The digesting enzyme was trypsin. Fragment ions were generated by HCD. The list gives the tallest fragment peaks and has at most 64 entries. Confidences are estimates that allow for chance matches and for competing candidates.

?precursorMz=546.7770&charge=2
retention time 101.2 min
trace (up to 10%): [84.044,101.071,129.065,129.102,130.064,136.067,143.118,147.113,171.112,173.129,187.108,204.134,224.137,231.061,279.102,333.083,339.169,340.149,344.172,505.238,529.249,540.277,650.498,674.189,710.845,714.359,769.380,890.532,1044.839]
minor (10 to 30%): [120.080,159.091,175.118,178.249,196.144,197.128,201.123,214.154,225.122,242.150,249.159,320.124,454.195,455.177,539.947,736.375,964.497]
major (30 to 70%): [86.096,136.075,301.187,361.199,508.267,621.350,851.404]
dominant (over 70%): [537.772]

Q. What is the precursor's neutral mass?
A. Multiplying (m/z − 1.00728) by 2 gives a neutral mass of 1091.539 Da.

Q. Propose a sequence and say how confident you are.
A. QLDDLFWR
Certainty: 99%

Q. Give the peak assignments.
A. imm. Q-NH3 = 84.044; imm. L/I = 86.096; a1 = 101.071; imm. F = 120.080; imm. W = 159.091; y1 = 175.118; a2 = 214.154; b2-H2O = 224.137; b2-NH3 = 225.122; internal-DD = 231.061; b2 = 242.150; b3-H2O = 339.169; b3-NH3 = 340.149; y2-NH3 = 344.172; y2 = 361.199; b4-H2O = 454.195; b4-NH3 = 455.177; y3 = 508.267; parent-H2O^2 = 537.772; y4 = 621.350; y5 = 736.375; y6 = 851.404; y7 = 964.497

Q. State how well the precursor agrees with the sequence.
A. The calculated m/z equals 546.7773; accordingly, the error equals -0.5 ppm.

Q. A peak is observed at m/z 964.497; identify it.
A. For m/z 964.497, the assignment is y7: the last 7 residues (LDDLFWR), charge 1+.

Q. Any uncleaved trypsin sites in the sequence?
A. No.